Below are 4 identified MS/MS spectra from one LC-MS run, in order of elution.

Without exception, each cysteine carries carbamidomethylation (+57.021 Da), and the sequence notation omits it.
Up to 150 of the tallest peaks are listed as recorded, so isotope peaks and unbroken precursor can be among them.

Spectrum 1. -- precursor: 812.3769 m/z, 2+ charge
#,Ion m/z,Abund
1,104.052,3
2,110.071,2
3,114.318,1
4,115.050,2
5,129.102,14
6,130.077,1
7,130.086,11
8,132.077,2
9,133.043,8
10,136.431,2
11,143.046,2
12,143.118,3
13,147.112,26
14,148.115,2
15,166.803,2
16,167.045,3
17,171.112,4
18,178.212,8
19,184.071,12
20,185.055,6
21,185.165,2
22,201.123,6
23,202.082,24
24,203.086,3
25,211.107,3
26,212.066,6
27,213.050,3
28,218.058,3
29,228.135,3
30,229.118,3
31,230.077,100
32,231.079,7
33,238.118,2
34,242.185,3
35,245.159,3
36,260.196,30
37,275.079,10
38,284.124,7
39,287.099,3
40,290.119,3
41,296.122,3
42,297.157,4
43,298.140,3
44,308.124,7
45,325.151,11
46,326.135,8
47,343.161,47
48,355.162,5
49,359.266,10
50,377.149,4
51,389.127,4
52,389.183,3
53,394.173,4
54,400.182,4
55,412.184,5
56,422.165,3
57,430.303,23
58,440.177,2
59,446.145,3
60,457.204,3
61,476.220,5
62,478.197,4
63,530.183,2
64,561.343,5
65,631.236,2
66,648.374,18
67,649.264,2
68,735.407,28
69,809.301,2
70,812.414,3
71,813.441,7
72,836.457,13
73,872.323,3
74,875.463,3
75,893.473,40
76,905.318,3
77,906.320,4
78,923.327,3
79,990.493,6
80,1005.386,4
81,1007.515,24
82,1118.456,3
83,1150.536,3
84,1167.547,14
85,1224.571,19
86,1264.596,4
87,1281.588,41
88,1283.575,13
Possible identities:
1. NDLGGCNGTSSMAVIK (99%)
Calculated monoisotopic mass: 1622.7392 Da
Explained intensity: 79%
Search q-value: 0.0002
Order not shown by the fragments: N1-D2
Matched peaks: imm(M) 104.05 | internal GG 115.05 | y1-H2O 129.10 | y1-NH3 130.09 | imm(C(cam)) 133.04 | internal LG-CO 143.12 | y1 147.11 | y1 isotope 148.12 | internal LG 171.11 | internal DL-CO 201.12 | a2 202.08 | internal MA 203.09 | b2-H2O 212.07 | b2-NH3 213.05 | internal GC 218.06 | internal LGG 228.14 | internal DL 229.12 | b2 230.08 | b2 isotope 231.08 | y2-H2O 242.19 | y2 260.20 | internal CN 275.08 | internal SMA 290.12 | b3-H2O 325.15 | b3-NH3 326.14 | b3 343.16 | y3 359.27 | internal SSMA 377.15 | internal SMAV 389.18 | b4 400.18 | y4 430.30 | b5-NH3 440.18 | b5 457.20 | y5 561.34 | y6 648.37 | y7 735.41 | y8 836.46 | b9-NH3 872.32 | y9-H2O 875.46 | y9 893.47 | y10-NH3 990.49 | y10 1007.52 | y11 1167.55 | y12 1224.57 | y13 1281.59

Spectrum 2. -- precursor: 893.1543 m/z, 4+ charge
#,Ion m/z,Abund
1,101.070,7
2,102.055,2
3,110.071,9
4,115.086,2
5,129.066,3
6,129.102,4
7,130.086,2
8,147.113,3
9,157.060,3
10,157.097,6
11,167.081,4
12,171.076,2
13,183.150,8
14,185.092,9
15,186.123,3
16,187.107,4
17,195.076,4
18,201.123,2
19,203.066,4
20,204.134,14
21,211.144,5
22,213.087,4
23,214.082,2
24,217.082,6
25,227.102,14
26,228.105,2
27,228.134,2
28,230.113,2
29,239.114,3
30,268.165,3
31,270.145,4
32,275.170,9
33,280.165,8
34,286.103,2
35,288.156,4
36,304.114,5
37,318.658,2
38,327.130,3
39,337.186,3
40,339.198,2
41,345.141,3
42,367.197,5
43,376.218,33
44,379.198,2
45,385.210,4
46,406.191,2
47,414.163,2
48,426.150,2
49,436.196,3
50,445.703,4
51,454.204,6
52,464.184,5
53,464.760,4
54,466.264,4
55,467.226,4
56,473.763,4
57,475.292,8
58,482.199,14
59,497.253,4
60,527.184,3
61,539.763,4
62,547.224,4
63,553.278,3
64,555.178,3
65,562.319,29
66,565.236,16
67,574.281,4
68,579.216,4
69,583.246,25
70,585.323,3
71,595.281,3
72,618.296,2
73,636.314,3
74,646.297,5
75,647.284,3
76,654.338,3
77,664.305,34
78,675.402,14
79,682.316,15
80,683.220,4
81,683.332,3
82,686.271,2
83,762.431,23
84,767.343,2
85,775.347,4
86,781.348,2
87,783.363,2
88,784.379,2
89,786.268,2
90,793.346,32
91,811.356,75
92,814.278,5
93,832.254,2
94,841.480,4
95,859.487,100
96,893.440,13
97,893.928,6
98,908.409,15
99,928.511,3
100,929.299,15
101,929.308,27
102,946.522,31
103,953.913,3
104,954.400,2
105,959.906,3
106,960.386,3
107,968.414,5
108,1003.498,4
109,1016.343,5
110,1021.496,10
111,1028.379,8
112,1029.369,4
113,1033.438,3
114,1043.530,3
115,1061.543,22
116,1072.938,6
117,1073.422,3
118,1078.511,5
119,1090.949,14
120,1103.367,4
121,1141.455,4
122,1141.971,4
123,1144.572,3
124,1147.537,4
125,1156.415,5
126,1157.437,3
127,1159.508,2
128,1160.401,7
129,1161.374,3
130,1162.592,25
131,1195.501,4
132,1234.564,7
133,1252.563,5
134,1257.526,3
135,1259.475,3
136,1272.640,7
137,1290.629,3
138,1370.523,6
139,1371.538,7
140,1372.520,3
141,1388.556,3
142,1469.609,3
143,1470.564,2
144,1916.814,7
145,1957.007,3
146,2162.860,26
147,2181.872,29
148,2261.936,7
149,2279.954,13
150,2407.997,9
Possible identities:
1. ESQHTVEPLGSSPCCHQMDVQTDSPSLSVTAGK (99%)
Calculated monoisotopic mass: 3568.5868 Da
Explained intensity: 72%
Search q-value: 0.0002
Order not shown by the fragments: E1-S2, P13-M18
Matched peaks: imm(Q) 101.07 | a1 102.06 | imm(H) 110.07 | internal AG 129.07 | y1-H2O 129.10 | y1-NH3 130.09 | y1 147.11 | internal SP-CO 157.10 | internal SP-H2O 167.08 | internal PL-CO 183.15 | internal SP 185.09 | y2-H2O 186.12 | y2-NH3 187.11 | internal TV 201.12 | internal DS 203.07 | y2 204.13 | internal PL 211.14 | b2 217.08 | internal EP 227.10 | internal EP isotope 228.11 | internal VQ 228.13 | internal QT 230.11 | internal HT 239.11 | internal PLG 268.17 | internal SLS-H2O 270.15 | y3 275.17 | internal TDS-H2O 286.10 | internal SLS 288.16 | internal TDS 304.11 | b3-H2O 327.13 | b3 345.14 | y4 376.22 | internal SPSL 385.21 | b8-H2O^2+ 445.70 | a4 454.20 | b4-H2O 464.18 | y10-H2O^2+ 464.76 | internal HTVE 467.23 | y10^2+ 473.76 | y5 475.29 | b4 482.20 | b10^2+ 539.76 | internal PCCH 555.18 | y6 562.32 | b5-H2O 565.24 | b5 583.25 | internal PSLSVT 585.32 | b6-H2O 664.31 | y7 675.40 | b6 682.32 | y8 762.43 | a7 783.36 | b7-H2O 793.35 | b7 811.36 | internal PCCHQM 814.28 | y9-H2O 841.48 | y9 859.49 | b8 908.41 | y10-H2O 928.51 | y10 946.52 | b9 1021.50 | b18^2+ 1033.44 | y11-H2O 1043.53 | y11 1061.54 | b10 1078.51 | b19^2+ 1090.95 | y12-H2O 1144.57 | y21^2+ 1159.51 | y12 1162.59 | b21-H2O^2+ 1195.50 | b12-H2O 1234.56 | b12 1252.56 | y13-H2O 1272.64 | b17-H2O 1916.81 | b19-H2O 2162.86 | b20-H2O 2261.94 | b20 2279.95 | b21 2408.00

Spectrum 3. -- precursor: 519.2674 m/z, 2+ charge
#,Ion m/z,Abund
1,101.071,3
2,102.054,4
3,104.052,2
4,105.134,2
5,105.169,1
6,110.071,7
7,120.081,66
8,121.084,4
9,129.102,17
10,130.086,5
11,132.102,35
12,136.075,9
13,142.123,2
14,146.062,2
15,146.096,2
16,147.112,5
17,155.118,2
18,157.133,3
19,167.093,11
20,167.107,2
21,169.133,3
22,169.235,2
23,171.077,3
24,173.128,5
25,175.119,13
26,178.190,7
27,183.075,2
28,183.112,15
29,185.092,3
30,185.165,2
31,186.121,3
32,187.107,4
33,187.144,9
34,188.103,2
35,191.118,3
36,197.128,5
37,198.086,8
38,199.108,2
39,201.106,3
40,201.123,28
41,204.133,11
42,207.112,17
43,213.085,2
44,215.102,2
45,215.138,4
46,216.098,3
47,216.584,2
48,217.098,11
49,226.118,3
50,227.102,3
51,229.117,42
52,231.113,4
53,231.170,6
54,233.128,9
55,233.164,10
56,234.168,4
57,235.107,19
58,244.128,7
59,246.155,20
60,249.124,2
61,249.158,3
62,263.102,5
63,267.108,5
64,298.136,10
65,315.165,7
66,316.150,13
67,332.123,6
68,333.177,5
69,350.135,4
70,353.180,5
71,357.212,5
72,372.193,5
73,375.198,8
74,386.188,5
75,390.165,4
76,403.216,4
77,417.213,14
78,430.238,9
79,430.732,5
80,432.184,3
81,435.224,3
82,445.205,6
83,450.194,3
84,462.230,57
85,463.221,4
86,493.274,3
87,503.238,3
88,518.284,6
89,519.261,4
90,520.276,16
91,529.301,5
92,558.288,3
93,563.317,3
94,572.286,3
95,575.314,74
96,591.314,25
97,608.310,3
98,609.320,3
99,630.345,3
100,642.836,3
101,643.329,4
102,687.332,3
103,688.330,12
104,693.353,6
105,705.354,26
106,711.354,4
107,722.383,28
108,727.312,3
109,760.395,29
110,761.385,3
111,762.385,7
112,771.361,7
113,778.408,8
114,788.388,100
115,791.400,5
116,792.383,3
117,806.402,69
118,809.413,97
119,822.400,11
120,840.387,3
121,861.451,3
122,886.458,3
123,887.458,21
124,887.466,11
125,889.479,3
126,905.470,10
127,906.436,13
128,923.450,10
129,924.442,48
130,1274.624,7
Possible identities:
1. LDSFLSEAR (99%)
Calculated monoisotopic mass: 1036.5189 Da
Explained intensity: 46%
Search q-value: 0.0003
Order not shown by the fragments: none
Matched peaks: imm(E) 102.05 | imm(F) 120.08 | imm(F) isotope 121.08 | y1 175.12 | a2 201.12 | internal SF-CO 207.11 | internal SF-H2O 217.10 | b2 229.12 | internal SF 235.11 | y2 246.16 | b3-H2O 298.14 | b3 316.15 | internal DSF-H2O 332.12 | internal DSF 350.14 | y6-NH3^2+ 353.18 | y3 375.20 | a4 435.22 | b4-H2O 445.21 | y4 462.23 | b4 463.22 | b5-H2O 558.29 | y5 575.31 | y6-NH3 705.35 | y6 722.38 | y7-H2O 791.40 | b7 792.38 | y7 809.41 | y8-H2O 906.44 | y8 924.44

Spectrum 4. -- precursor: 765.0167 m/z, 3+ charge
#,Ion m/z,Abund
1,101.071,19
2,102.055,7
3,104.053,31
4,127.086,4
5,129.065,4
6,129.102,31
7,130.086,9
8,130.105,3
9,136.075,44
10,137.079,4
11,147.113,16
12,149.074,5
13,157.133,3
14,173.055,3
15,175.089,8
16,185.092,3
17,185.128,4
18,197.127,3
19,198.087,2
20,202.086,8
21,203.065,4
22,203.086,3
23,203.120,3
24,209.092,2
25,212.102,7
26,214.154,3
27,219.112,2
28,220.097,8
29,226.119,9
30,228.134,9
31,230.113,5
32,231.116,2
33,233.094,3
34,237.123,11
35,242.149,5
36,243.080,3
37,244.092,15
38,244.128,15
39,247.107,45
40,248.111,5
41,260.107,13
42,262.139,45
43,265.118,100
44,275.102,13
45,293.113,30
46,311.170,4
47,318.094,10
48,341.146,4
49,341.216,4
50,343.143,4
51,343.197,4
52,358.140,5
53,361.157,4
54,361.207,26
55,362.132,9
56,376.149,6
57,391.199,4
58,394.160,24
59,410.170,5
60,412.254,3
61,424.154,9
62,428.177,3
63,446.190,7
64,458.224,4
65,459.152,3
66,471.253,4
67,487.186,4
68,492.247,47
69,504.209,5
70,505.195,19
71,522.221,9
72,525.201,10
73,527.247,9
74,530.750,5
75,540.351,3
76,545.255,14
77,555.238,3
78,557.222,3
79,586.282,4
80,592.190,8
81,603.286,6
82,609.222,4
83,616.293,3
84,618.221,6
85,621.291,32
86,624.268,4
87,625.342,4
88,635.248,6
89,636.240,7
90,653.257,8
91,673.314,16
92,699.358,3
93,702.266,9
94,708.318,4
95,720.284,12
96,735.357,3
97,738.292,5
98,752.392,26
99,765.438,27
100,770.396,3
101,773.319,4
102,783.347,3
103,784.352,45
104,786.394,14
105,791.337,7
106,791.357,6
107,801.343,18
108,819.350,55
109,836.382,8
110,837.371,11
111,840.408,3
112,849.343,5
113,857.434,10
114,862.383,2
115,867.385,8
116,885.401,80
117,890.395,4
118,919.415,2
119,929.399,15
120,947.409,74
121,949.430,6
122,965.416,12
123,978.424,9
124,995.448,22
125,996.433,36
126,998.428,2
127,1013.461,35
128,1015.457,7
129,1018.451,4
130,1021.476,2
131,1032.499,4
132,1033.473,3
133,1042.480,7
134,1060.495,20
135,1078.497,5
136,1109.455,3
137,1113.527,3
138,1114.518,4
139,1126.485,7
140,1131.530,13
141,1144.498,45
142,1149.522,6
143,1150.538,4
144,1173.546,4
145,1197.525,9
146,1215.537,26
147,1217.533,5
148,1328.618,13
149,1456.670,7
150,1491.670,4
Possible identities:
1. EYSDDKVQLAMQTYEMVDK (99%)
Calculated monoisotopic mass: 2292.0290 Da
Explained intensity: 68%
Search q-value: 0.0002
Order not shown by the fragments: E1-Y2, S3-K6
Matched peaks: imm(Q) 101.07 | a1 102.06 | imm(M) 104.05 | y1-H2O 129.10 | y1-NH3 130.09 | y1-H2O isotope 130.11 | imm(Y) 136.08 | imm(Y) isotope 137.08 | y1 147.11 | internal LA-CO 157.13 | internal AM-CO 175.09 | internal LA 185.13 | internal SD 203.07 | internal AM 203.09 | internal MV-CO 203.12 | internal QT-H2O 212.10 | internal QL-CO 214.15 | internal VQ 228.13 | internal QT 230.11 | internal MV 231.12 | internal QL 242.15 | y2-H2O 244.13 | internal MQ 260.11 | y2 262.14 | a2 265.12 | b2-H2O 275.10 | b2 293.11 | internal SDD 318.09 | internal VQL 341.22 | y3-H2O 343.20 | y3 361.21 | b3-H2O 362.13 | internal TYE-H2O 376.15 | internal TYE 394.16 | internal VQLA 412.25 | internal YEM 424.15 | internal SDDK 446.19 | internal DDKV 458.22 | internal DKVQ 471.25 | y4 492.25 | internal QTYE 522.22 | internal TYEM 525.20 | b9-H2O^2+ 530.75 | b5-H2O 592.19 | y5 621.29 | b6-H2O 720.28 | b6 738.29 | y6 784.35 | b7-H2O 819.35 | y7-H2O 867.39 | y7 885.40 | b8-H2O 947.41 | b8 965.42 | y8-H2O 995.45 | y8-NH3 996.43 | y8 1013.46 | b9-H2O 1060.50 | b9 1078.50 | y9-H2O 1126.49 | b10-H2O 1131.53 | y9 1144.50 | y10-H2O 1197.53 | y10 1215.54 | y11 1328.62 | y12 1456.67 | b13-H2O 1491.67

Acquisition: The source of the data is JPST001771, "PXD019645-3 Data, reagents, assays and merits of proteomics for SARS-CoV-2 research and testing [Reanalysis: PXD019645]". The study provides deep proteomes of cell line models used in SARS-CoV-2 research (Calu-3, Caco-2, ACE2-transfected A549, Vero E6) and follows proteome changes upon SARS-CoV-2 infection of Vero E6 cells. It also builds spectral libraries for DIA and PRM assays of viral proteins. Digestion of the proteins employed trypsin. Acquisition instrument: Orbitrap Fusion Lumos.